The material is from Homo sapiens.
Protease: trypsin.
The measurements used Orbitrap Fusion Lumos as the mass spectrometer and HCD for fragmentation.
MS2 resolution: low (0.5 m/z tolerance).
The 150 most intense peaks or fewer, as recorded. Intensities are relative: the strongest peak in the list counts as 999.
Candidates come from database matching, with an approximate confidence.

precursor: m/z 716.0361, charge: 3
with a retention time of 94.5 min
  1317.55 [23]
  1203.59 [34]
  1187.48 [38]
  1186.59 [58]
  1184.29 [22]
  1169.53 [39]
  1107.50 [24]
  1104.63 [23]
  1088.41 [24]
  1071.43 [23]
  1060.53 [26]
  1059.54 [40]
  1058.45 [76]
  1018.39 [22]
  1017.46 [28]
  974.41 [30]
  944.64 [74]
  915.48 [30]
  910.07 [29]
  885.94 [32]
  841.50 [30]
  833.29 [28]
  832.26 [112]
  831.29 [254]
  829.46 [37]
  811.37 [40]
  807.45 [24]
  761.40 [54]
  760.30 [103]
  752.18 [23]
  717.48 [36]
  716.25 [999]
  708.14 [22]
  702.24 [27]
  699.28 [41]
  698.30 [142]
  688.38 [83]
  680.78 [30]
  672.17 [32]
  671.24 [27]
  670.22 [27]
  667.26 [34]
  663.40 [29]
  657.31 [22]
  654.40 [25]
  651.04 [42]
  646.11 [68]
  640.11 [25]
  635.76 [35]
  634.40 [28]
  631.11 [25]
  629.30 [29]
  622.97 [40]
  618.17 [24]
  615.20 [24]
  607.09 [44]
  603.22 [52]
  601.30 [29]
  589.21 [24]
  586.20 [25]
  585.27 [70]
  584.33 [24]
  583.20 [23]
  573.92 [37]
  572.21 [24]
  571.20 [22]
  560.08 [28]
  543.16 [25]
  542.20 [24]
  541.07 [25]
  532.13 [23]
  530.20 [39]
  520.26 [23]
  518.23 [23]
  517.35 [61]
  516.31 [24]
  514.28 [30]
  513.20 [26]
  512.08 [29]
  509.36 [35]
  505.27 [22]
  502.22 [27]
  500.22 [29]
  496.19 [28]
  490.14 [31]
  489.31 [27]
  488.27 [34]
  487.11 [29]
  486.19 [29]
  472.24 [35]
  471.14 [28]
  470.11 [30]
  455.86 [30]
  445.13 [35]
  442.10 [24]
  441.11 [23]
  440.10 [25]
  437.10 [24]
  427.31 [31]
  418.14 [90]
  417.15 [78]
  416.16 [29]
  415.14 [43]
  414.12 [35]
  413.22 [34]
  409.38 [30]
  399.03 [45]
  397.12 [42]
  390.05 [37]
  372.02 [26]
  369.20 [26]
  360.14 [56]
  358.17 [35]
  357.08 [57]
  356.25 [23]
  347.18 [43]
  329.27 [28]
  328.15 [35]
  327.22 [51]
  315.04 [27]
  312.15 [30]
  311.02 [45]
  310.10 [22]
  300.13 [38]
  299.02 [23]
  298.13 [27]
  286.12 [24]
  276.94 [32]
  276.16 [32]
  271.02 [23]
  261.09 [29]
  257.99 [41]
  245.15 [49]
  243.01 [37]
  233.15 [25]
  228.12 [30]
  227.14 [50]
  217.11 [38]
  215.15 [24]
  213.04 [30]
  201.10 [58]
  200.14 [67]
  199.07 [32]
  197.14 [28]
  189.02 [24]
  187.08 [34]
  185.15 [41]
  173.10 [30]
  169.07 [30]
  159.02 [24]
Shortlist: {"MGIDISVLMGANIANEVAAEK": "98%"}
Modifications: none
Calculated mass: 2145.0810 Da
Share of listed intensity explained: 25%
Bond coverage: 14 of 20
Protein match: Glycerol-3-phosphate dehydrogenase 1-like protein (GPD1L, Q8N335)
Precursor neutral mass: 2145.086 Da
Order not shown by the fragments: M1-G2, I3-D4, S6-L8, N12-I13, E20-K21
Marked peaks:
mz,ion
189.02,b2
276.16,y2
347.18,y3
417.15,b4
418.14,y4
509.36,b10(2+)
517.35,y5
518.23,y5 13C
530.20,b5
646.11,y6
688.38,a7
698.30,b7-H2O
699.28,b7-H2O 13C
760.30,y7
761.40,y7 13C
829.46,b8
831.29,y8
832.26,y8 13C
1017.46,b10
1018.39,b10 13C
1058.45,y10
1059.54,y10 13C
1088.41,b11
1186.59,y12
1187.48,y12 13C
1317.55,y13